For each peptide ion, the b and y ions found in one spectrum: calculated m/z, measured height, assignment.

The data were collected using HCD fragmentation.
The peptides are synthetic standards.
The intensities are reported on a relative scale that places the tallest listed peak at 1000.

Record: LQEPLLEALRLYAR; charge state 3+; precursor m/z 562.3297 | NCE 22
175.119/1 [y1]
242.150/301 [b2]
339.706/1 [y5(2+)]
371.193/139 [b3]
396.248/2 [y6(2+)]
409.219/1 [y3]
431.767/12 [y7(2+)]
496.288/15 [y8(2+)]
522.303/2 [y4]
552.830/15 [y9(2+)]
581.329/1 [b5]
582.343/2 [b10(2+)]
609.372/11 [y10(2+)]
657.898/664 [y11(2+)]
694.413/3 [b6]
722.420/1000 [y12(2+)]
786.449/71 [y13(2+)]
823.456/2 [b7]

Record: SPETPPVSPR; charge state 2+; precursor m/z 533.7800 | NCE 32
175.119/3 [y1]
185.092/204 [b2]
272.172/25 [y2]
278.166/53 [y5(2+)]
314.135/169 [b3]
326.692/292 [y6(2+)]
359.204/43 [y3]
377.216/16 [y7(2+)]
415.182/119 [b4]
458.272/19 [y4]
490.264/61 [y9(2+)]
555.325/199 [y5]
652.378/1000 [y6]
753.425/245 [y7]
882.468/173 [y8]
892.441/2 [b9]
979.521/6 [y9]

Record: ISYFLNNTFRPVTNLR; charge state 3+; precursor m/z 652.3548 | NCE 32
175.119/81 [y1]
201.123/158 [b2]
288.203/17 [y2]
364.187/26 [b3]
428.262/13 [y7(2+)]
501.796/50 [y8(2+)]
503.294/12 [y4]
511.255/23 [b4]
552.320/43 [y9(2+)]
609.341/75 [y10(2+)]
666.363/484 [y11(2+)]
699.415/118 [y6]
722.905/846 [y12(2+)]
796.439/887 [y13(2+)]
877.970/834 [y14(2+)]
921.487/1000 [y15(2+)]

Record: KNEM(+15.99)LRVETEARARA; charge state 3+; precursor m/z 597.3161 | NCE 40
237.151/230 [y4(2+)]
243.145/89 [b2]
246.156/33 [y2]
272.669/1000 [y5(2+)]
317.193/67 [y3]
337.191/25 [y6(2+)]
372.188/32 [b3]
387.714/381 [y7(2+)]
473.294/16 [y4]
501.770/60 [y9(2+)]
544.331/51 [y5]
559.287/19 [b9(2+)]
579.821/23 [y10(2+)]
636.363/36 [y11(2+)]
737.378/20 [b12(2+)]
774.402/39 [y13(2+)]
774.422/39 [y7]
831.423/29 [y14(2+)]
1016.519/13 [b8]

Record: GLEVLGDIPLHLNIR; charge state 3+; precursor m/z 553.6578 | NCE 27
171.113/322 [b2]
300.155/306 [b3]
399.224/138 [b4]
431.767/323 [y7(2+)]
488.309/265 [y8(2+)]
512.308/102 [b5]
574.333/987 [y10(2+)]
630.875/1000 [y11(2+)]
680.409/312 [y12(2+)]
744.930/394 [y13(2+)]
862.526/382 [y7]

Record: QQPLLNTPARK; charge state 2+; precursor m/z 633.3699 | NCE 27
147.113/17 [y1]
257.124/363 [b2]
400.243/15 [y7(2+)]
471.304/90 [y4]
505.311/633 [y9(2+)]
560.317/104 [b10(2+)]
569.341/14 [y10(2+)]
572.352/92 [y5]
580.345/18 [b5]
686.394/202 [y6]
799.478/158 [y7]
912.562/58 [y8]
1009.615/1000 [y9]

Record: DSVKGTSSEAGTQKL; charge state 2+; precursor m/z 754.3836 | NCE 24
203.066/79 [b2]
260.197/330 [y2]
302.135/93 [b3]
388.255/91 [y3]
430.230/147 [b4]
487.251/140 [b5]
489.303/67 [y4]
510.236/30 [b11(2+)]
546.325/212 [y5]
560.759/45 [b12(2+)]
588.299/189 [b6]
603.820/871 [y12(2+)]
617.362/274 [y6]
624.789/40 [b13(2+)]
653.354/335 [y13(2+)]
675.331/75 [b7]
688.836/361 [b14(2+)]
696.870/747 [y14(2+)]
762.363/49 [b8]
833.436/128 [y8]
891.405/195 [b9]
920.468/230 [y9]
962.443/152 [b10]
1019.464/112 [b11]
1021.516/177 [y10]
1078.537/1000 [y11]
1120.512/124 [b12]
1206.632/146 [y12]
1248.570/289 [b13]

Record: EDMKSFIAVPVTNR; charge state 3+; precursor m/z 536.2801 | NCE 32
175.119/32 [y1]
245.077/14 [b2]
289.162/9 [y2]
293.669/334 [y5(2+)]
343.203/8 [y6(2+)]
376.117/6 [b3]
390.210/174 [y3]
426.202/6 [b7(2+)]
461.721/3 [b8(2+)]
489.278/119 [y4]
504.212/11 [b4]
586.331/1000 [y5]
591.244/9 [b5]
685.399/38 [y6]
738.313/38 [b6]
756.436/34 [y7]
851.397/39 [b7]
922.434/115 [b8]
1021.502/14 [b9]

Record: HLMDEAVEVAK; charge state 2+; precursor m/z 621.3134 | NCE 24
147.113/81 [y1]
218.150/110 [y2]
251.150/713 [b2]
317.218/82 [y3]
382.191/48 [b3]
446.261/52 [y4]
463.208/55 [b8(2+)]
497.218/73 [b4]
512.742/79 [b9(2+)]
616.366/71 [y6]
697.297/41 [b6]
745.409/64 [y7]
796.366/47 [b7]
860.436/222 [y8]
925.408/157 [b8]
991.477/1000 [y9]
1024.477/116 [b9]
1095.514/135 [b10]
1104.561/322 [y10]